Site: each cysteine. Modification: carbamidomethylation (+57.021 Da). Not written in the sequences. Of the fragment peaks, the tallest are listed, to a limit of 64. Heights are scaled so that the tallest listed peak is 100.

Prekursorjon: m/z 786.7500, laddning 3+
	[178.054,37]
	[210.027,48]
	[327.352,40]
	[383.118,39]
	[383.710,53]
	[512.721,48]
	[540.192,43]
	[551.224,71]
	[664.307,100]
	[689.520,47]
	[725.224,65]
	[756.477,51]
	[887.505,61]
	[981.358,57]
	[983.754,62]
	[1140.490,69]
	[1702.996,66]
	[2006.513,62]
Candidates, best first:
1) LLPTVPSQVGLLFDDVLESCR (60%)
Neutral mass: 2357.228 Da
Interpreted peaks: 664.31 -> y5, 551.22 -> y4, 1140.49 -> y9

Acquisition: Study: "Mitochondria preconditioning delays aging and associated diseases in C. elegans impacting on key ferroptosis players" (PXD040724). Sample organism: Caenorhabditis elegans. The study asks whether mild iron depletion, through frataxin silencing or the iron chelator bipyridine, protects C. elegans against hypoxia-, age- and proteotoxicity-induced neuromuscular decline, possibly by counteracting ferroptosis. Proteomics of worm lysates was used to examine the mechanism. Recorded for this sample: material: whole worms; extract: tryptic digest of worm lysate. Enzyme used for proteolysis: trypsin. Measurements were performed with Q Exactive as the instrument.